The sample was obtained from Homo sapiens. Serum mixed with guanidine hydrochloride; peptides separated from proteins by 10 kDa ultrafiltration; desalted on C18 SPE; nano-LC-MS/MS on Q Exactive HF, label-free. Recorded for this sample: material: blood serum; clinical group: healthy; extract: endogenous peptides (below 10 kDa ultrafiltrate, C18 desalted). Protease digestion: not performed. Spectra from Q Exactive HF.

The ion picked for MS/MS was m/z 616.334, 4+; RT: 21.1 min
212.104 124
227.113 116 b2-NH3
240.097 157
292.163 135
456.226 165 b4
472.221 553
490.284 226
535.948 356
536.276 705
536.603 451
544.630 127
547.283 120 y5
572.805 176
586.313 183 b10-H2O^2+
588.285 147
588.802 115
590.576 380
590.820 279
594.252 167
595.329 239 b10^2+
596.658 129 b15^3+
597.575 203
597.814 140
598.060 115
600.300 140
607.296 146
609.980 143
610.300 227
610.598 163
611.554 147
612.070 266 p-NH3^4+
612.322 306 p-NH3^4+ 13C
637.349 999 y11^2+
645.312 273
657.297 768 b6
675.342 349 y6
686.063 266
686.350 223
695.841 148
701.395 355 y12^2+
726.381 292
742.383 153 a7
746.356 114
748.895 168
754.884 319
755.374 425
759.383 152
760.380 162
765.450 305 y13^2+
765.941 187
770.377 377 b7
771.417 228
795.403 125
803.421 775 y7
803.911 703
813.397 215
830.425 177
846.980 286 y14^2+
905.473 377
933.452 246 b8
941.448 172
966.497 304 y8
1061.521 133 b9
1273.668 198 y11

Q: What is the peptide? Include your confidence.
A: SRPDSNIYKKPPIYKQRESVG
How sure: 99%
Other possibilities: -